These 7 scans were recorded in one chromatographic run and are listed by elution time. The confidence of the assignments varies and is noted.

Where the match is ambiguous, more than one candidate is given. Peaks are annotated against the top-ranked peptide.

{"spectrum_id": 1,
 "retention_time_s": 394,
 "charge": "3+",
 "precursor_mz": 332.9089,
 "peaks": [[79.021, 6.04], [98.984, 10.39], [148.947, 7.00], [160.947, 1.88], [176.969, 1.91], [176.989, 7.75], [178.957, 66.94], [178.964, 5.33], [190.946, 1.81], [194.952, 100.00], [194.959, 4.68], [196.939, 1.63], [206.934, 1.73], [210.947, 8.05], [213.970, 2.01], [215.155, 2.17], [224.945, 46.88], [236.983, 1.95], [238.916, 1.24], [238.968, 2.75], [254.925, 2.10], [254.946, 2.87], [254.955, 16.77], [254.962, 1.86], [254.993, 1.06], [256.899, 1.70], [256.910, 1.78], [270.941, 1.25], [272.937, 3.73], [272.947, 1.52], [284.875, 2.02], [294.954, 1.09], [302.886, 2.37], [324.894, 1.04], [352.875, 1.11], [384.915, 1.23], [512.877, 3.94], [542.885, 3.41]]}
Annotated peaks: no assignments
Rank 1: unidentified

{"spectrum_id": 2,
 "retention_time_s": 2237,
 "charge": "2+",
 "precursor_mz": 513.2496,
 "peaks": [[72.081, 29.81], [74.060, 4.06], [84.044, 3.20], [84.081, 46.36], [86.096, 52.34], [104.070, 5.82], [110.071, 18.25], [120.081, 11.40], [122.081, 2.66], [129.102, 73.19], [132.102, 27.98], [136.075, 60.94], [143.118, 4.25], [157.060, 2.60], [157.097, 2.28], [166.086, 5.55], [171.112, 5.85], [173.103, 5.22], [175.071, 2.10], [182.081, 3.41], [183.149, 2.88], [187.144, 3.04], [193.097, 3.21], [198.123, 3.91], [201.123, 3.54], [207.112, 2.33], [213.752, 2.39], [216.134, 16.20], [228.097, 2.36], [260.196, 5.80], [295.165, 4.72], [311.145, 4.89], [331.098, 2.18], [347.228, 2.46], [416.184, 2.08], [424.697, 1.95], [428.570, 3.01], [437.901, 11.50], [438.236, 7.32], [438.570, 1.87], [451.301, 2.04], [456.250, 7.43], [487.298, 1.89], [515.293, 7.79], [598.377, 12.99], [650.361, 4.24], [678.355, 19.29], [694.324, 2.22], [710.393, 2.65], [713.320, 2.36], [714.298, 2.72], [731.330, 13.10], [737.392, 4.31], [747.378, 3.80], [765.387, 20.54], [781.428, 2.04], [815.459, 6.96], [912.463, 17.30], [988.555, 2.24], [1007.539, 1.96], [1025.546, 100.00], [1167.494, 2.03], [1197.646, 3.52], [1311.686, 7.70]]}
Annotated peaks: 136.075 Imm-Y; 86.096 Imm-L/I; 84.081 Imm-K-NH3; 132.102 y1; 216.134 b2; 731.330 b7; 295.165 y2; 74.060 Imm-T; 198.123 b2-H2O; 84.044 Imm-E-H2O; 714.298 b7-NH3; 713.320 b7-H2O
Rank 1: KSNETNGYL - probable
Calculated monoisotopic mass: 1024.4825 Da; Precursor mass error: +2.1 ppm; Backbone bonds with an ion: 3 of 8; Order taken from the database: K1-S2, N3-G7

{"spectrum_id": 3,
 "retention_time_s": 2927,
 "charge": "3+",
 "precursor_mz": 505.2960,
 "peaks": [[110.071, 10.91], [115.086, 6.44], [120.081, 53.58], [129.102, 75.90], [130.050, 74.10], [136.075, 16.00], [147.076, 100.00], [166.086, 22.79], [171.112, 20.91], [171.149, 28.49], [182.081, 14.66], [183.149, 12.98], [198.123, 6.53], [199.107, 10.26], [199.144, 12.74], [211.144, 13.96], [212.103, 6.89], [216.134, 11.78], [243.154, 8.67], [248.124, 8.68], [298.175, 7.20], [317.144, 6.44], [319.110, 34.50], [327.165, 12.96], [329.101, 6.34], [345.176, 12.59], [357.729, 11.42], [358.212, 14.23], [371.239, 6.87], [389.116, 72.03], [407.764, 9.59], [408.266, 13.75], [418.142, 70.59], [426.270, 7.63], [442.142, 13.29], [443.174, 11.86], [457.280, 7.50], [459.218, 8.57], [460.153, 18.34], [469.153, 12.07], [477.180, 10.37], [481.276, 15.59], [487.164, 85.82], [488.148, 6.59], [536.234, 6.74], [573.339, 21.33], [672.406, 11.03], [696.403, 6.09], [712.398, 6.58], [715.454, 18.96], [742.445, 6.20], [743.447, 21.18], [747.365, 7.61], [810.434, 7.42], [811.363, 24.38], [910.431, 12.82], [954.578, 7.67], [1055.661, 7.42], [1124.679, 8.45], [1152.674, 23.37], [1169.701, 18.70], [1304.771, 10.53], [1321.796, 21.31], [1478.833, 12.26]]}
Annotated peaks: 147.076 y1; 130.050 y1-NH3; 120.081 Imm-F; 1152.674 b11-NH3; 573.339 b5; 1169.701 b11; 358.212 internal-PLF; 327.165 y3-H2O; 345.176 y3; 216.134 b2; 672.406 b6; 199.107 b2-NH3; 248.124 y2; 459.218 y4; 426.270 b4; 457.280 internal-PLFV; 1055.661 b10; 298.175 internal-SPL; 712.398 b7-NH3; 198.123 b2-H2O
Rank 1: KSPLFVGKVVNPTQ - confident
Calculated monoisotopic mass: 1512.8664 Da; Precursor mass error: -0.2 ppm; Backbone bonds with an ion: 8 of 13; Order taken from the database: K1-S2, P3-L4, G7-V10

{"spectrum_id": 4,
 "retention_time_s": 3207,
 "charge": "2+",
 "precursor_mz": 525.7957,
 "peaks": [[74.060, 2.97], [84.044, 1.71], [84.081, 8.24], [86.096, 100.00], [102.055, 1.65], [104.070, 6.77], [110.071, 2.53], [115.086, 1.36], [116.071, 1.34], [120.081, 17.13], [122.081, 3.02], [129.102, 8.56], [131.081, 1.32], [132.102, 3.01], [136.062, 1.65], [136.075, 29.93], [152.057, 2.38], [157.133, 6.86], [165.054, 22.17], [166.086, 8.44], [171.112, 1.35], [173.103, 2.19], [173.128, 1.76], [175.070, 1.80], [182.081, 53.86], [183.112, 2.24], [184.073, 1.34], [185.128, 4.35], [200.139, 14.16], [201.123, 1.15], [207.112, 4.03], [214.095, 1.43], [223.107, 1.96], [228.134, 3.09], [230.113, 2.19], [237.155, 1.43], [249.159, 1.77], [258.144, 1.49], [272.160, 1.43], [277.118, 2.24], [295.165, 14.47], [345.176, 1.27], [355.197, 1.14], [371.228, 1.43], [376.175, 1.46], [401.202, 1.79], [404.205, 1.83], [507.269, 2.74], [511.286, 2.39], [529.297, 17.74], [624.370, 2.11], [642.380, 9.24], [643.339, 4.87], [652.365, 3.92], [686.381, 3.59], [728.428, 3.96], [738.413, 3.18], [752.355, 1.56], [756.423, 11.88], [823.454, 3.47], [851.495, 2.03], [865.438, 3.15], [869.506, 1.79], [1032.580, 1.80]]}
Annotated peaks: 86.096 Imm-L/I; 182.081 y1; 136.075 Imm-Y; 529.297 b6; 295.165 y2; 200.139 internal-LN-CO; 756.423 b8; 157.133 a2; 643.339 b7; 185.128 b2; 728.428 a8; 738.413 b8-H2O; 228.134 internal-LN; 511.286 b6-H2O; 183.112 internal-IS-H2O; 851.495 b9-H2O; 175.070 internal-SS; 869.506 b9; 173.128 internal-IS-CO; 258.144 internal-SGL; 272.160 b3; 171.112 internal-GL; 345.176 internal-ISSG; 201.123 internal-IS
Rank 1: AISSGLNILY - probable
Calculated monoisotopic mass: 1049.5757 Da; Precursor mass error: +1.1 ppm; Backbone bonds with an ion: 6 of 9; Order taken from the database: A1-I2, S4-L6

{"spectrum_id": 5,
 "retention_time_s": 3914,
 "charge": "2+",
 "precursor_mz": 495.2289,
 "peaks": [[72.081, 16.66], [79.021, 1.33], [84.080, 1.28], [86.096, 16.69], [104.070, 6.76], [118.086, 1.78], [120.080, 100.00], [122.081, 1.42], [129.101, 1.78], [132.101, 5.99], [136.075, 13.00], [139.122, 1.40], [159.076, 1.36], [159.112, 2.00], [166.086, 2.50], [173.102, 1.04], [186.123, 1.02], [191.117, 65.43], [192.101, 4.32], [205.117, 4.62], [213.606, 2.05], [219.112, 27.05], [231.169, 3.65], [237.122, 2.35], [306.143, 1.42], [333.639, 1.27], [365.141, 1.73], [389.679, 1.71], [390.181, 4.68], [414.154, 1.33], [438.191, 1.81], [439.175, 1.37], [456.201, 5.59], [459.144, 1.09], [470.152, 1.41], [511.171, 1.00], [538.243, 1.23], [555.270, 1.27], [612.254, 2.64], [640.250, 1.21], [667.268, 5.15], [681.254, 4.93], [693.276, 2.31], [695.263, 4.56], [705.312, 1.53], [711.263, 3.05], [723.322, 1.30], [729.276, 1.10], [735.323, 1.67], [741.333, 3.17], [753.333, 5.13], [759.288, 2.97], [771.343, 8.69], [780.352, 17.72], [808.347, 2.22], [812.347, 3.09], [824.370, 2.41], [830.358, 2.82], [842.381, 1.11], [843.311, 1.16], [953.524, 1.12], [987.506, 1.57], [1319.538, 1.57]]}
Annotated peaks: 120.080 Imm-F; 191.117 a2; 219.112 b2; 72.081 Imm-V; 771.343 y7; 753.333 y7-H2O; 205.117 y2; 824.370 y8-H2O; 118.086 y1; 306.143 b3; 159.076 internal-AS; 842.381 y8
Rank 1: FASPNMHSV - likely

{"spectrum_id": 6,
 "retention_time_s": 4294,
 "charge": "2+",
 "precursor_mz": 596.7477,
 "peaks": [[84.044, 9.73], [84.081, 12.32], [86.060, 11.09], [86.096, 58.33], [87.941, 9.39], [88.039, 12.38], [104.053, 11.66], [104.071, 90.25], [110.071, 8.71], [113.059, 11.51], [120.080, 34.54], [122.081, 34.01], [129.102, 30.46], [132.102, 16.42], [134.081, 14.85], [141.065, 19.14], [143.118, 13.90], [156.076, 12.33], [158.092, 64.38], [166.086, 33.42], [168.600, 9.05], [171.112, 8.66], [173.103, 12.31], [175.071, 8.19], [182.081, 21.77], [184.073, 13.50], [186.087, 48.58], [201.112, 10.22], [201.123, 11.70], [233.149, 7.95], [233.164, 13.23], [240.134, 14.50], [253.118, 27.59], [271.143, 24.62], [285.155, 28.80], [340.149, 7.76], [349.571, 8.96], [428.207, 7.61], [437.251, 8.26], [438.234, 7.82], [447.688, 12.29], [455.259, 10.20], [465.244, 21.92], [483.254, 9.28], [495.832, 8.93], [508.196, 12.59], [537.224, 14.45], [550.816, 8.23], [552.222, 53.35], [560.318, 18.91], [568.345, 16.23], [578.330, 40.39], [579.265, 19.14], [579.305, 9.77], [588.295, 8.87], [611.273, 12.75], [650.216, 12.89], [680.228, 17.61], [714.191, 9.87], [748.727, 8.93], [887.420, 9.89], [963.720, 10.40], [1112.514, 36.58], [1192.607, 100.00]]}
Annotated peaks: no assignments
Rank 1: no confident match

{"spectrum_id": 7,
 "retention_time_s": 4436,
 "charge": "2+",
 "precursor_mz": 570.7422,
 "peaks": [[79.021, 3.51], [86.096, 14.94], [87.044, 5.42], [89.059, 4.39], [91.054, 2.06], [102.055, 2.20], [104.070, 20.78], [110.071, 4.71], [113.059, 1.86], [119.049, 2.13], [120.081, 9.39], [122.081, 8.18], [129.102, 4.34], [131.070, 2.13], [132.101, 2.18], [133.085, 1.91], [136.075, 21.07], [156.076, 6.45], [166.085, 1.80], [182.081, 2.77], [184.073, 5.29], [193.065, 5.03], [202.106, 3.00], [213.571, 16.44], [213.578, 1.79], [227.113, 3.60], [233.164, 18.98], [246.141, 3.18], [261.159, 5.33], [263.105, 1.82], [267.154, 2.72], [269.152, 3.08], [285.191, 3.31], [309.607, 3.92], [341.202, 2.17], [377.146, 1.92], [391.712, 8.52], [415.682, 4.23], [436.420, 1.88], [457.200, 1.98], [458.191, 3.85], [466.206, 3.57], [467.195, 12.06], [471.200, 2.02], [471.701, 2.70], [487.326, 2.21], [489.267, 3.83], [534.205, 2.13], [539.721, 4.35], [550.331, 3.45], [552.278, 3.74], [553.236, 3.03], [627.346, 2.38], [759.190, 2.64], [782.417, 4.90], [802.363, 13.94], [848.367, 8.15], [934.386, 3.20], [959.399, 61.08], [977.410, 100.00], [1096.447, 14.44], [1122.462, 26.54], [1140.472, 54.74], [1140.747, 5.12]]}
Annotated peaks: no assignments
Rank 1: none found

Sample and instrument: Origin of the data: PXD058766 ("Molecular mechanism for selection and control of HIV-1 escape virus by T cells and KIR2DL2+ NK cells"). Species in the dataset: Homo sapiens and Human immunodeficiency virus 1. The peptides were not produced by a protease digestion step. Spectra from Q Exactive HF.